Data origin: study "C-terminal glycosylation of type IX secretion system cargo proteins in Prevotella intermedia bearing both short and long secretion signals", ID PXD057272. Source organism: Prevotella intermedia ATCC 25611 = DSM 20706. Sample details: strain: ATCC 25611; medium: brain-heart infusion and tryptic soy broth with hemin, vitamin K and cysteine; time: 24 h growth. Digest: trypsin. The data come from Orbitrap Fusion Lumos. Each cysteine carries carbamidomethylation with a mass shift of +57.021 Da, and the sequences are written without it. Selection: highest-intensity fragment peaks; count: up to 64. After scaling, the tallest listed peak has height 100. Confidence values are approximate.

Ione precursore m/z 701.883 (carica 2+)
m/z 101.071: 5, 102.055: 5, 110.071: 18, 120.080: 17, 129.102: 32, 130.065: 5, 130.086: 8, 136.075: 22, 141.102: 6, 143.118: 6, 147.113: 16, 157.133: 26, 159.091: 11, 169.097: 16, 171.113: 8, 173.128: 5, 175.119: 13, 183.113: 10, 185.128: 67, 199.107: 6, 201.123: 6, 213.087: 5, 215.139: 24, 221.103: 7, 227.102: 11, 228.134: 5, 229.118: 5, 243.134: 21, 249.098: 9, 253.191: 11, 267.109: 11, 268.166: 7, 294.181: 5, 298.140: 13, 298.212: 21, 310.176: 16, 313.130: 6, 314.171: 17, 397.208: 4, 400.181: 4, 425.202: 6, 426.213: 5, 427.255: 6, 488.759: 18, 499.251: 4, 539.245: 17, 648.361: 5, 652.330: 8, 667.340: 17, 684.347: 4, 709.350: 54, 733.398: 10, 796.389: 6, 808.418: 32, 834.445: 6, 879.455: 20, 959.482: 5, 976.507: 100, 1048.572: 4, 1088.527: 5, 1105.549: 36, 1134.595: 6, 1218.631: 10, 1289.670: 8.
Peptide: not identified
Precursor neutral mass: 1401.751 Da